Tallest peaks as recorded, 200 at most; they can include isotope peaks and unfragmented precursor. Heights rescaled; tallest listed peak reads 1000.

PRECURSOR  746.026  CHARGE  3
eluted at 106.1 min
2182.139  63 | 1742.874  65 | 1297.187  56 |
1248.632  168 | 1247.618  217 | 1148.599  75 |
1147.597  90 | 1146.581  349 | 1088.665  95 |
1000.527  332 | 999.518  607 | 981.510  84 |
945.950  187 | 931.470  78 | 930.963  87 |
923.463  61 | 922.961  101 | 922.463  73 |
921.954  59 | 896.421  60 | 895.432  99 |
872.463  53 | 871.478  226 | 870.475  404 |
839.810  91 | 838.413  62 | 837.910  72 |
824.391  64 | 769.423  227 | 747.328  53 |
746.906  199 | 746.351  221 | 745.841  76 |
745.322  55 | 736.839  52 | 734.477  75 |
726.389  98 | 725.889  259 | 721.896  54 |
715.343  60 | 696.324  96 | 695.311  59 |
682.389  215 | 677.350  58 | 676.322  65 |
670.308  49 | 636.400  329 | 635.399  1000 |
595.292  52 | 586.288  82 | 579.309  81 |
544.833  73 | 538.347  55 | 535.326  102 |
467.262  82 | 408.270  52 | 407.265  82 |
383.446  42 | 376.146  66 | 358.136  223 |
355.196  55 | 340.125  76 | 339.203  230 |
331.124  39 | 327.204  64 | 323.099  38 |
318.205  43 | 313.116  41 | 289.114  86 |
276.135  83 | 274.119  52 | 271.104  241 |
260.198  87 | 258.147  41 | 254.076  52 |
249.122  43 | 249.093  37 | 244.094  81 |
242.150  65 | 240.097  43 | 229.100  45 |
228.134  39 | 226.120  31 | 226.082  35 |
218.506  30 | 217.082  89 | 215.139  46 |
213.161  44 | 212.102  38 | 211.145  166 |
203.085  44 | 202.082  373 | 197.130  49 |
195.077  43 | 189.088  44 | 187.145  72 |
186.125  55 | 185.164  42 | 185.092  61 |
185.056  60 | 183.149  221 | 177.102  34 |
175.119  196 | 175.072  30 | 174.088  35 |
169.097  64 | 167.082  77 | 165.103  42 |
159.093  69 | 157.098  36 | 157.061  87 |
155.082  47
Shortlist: {"SNSSPLQQM[+15.9949]TFETSFQFLK": "almost certain"}
Modifications: oxidation on M9; Calculated mass: 2235.0518 Da; Explained intensity: 44%; Backbone bonds with an ion: 13 of 18; Observed mass: 2235.056 Da; Residues the ladder does not order: S1-N2, P5-L6, Q7-M9, L18-K19
Peak identities: 260.20 y2, 407.27 y3, 535.33 y4, 682.39 y5, 769.42 y6, 870.48 y7, 999.52 y8, 1146.58 y9, 1247.62 y10, 930.96 y15++, 202.08 b2, 289.11 b3, 376.15 b4, 586.29 b6, 981.51 y8-H2O, 921.95 y15-H2O++, 185.06 b2-NH3, 271.10 b3-H2O, 358.14 b4-H2O, 696.32 b7-H2O, 824.39 b8-H2O, 174.09 a2, 339.20 int(PLQ), 467.26 int(PLQQ), 715.34 int(PLQQM[+15.9949]T), 203.09 b2 isotope, 871.48 y7 isotope, 922.46 y15-H2O++ isotope, 922.96 y15-H2O++ 2nd isotope, 923.46 y15-H2O++ 3rd isotope, 931.47 y15++ isotope, 1000.53 y8 isotope, 1248.63 y10 isotope

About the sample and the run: Species of origin: Homo sapiens. Recorded for this sample: treatment: SP1 motif DNA; method: label-free; digestion: trypsin and LysC. Proteins were proteolysed with trypsin. Fragmentation type: HCD.